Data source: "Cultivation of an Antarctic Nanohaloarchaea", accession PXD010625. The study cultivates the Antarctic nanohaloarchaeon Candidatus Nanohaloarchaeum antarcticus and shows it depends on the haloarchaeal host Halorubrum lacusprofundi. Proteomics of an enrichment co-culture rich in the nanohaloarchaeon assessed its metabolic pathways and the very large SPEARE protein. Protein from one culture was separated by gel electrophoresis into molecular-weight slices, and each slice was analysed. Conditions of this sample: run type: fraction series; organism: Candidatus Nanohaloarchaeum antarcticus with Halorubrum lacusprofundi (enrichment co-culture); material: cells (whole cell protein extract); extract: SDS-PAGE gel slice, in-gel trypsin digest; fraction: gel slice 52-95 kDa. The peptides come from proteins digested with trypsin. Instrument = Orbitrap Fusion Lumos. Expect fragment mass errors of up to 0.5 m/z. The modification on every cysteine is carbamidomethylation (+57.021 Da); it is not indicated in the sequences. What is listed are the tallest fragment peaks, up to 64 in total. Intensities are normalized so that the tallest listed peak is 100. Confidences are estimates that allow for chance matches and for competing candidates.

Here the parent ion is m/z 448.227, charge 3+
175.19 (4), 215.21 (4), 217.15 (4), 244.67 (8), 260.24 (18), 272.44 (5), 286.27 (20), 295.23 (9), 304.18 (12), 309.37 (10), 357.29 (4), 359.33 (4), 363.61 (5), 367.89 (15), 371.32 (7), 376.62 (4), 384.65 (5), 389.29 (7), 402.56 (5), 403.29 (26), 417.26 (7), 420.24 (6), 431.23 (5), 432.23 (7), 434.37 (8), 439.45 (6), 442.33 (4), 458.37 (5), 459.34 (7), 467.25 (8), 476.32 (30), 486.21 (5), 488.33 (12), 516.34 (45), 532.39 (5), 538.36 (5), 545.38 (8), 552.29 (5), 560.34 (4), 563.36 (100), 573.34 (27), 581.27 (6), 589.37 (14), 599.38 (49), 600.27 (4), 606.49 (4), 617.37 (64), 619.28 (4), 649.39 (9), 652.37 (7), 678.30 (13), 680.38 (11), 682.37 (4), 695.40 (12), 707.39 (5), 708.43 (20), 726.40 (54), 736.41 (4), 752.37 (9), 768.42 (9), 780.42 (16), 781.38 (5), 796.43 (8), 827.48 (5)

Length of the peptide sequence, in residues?
11 residues long.

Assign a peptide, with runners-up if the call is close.
MRDLTYSSEIK (confidence 99%)

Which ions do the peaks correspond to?
260.24 [y2]; 389.29 [y3]; 476.32 [y4]; 563.36 [y5]; 726.40 [y6]; 827.48 [y7]; 606.49 [y10^2+]; 403.29 [b3]; 516.34 [b4]; 617.37 [b5]; 309.37 [b5^2+]; 780.42 [b6]; 434.37 [b7^2+]; 371.32 [y3-H2O]; 459.34 [y4-NH3]; 545.38 [y5-H2O]; 708.43 [y6-H2O]; 488.33 [a4]; 781.38 [b6 M+1]